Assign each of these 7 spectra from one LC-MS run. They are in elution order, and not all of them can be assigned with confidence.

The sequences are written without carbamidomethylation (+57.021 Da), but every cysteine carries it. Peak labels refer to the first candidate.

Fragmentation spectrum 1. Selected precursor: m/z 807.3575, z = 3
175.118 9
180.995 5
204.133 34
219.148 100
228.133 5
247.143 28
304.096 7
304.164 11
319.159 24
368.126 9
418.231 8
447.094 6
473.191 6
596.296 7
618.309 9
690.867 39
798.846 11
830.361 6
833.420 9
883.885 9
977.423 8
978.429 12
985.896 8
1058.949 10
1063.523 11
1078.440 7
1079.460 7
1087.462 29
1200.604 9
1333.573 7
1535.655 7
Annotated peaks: none
Potential peptides: unidentified
Neutral mass: 2419.051 Da

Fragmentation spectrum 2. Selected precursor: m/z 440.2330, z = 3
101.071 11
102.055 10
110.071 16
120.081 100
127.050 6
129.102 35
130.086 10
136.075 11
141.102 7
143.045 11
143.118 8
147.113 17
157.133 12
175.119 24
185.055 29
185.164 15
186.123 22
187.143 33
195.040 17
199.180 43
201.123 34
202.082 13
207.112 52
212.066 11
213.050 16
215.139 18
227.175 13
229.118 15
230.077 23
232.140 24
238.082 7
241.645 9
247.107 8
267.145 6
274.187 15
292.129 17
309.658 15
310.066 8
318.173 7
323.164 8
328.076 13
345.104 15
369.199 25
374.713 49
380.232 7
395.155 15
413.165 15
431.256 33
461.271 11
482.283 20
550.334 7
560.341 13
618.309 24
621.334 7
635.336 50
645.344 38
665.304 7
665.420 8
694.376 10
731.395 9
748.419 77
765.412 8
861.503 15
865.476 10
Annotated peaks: none
Potential peptides: unknown
Neutral mass: 1317.677 Da

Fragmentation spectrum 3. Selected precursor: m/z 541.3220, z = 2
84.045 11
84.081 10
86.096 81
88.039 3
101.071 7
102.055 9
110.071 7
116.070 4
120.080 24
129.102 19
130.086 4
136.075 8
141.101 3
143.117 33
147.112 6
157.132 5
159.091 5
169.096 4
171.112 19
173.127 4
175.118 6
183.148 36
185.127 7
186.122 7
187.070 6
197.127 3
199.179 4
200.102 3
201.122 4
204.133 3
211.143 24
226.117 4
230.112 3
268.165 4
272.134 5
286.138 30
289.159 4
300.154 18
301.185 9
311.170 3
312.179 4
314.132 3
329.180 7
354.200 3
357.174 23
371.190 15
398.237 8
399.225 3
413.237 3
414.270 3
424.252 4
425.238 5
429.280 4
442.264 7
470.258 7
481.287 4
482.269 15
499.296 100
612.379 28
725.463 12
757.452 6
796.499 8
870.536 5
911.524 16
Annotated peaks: none
Potential peptides: no confident match
Neutral mass: 1080.629 Da

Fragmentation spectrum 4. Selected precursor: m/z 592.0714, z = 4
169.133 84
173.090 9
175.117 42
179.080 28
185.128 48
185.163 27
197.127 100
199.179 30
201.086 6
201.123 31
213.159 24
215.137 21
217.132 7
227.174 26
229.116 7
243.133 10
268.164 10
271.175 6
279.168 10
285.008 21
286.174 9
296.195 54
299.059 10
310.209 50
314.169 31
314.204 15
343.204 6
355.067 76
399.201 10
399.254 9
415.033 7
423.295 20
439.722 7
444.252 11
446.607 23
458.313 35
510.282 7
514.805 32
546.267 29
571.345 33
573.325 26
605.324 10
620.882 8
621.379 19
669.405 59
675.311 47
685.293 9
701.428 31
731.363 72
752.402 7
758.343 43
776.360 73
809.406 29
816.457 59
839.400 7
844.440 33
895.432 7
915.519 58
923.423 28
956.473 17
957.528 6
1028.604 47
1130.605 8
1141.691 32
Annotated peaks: none
Potential peptides: not identified
Neutral mass: 2364.256 Da

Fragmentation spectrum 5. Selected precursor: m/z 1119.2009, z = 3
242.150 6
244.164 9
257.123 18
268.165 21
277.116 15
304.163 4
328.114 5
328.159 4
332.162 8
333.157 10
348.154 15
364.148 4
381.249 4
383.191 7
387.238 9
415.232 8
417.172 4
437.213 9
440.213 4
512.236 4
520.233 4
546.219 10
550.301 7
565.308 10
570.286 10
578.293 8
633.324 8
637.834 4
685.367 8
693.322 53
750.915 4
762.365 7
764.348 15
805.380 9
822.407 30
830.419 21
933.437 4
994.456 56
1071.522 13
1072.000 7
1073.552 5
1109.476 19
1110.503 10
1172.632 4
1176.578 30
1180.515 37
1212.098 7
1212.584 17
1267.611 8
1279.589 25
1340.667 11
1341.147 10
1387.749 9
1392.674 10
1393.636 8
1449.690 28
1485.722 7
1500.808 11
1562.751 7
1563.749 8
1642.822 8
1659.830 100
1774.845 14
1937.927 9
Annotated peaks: none
Potential peptides: unknown
Neutral mass: 3354.581 Da

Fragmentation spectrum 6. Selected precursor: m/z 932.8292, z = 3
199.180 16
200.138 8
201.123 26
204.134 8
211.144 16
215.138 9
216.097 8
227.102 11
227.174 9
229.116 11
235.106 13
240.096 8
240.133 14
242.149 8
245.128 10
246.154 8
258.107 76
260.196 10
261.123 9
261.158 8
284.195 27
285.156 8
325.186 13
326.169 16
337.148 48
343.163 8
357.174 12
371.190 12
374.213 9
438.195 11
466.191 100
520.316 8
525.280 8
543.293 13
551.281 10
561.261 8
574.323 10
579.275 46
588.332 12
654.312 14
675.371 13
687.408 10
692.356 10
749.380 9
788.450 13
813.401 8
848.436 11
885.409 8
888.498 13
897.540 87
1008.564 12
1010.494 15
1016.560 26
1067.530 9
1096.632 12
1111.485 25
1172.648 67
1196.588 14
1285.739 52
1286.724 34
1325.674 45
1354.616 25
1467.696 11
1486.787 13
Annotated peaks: none
Potential peptides: none found
Neutral mass: 2795.466 Da

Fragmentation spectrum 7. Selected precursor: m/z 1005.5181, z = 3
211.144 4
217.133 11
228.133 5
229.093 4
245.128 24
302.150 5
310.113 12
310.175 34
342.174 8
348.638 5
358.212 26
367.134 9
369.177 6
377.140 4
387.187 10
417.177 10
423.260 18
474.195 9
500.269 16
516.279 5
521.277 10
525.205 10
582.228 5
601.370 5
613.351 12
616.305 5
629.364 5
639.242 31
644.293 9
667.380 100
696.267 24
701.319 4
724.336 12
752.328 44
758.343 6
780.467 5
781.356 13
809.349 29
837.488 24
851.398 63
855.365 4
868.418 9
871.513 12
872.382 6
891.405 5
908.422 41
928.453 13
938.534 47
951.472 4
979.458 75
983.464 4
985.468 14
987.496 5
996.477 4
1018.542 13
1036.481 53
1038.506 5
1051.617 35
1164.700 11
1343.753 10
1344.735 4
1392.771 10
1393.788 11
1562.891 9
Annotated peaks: none
Potential peptides: unassigned
Neutral mass: 3013.532 Da

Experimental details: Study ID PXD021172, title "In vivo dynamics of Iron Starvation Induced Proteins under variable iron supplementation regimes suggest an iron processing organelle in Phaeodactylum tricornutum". The biological source of the sample is Phaeodactylum tricornutum. Cells grown in Mf medium, then 3 days iron-deficient ± 1 µM Ga(III)-DFCH; sonication with digitonin, acetone precipitation, trypsin digestion, ZipTip desalting; nanoLC C18 50 cm, 2 h gradient, Q Exactive Plus, HCD Top20 DDA. The sample: material: cells. enzyme=trypsin. The spectra were recorded on Q Exactive Plus.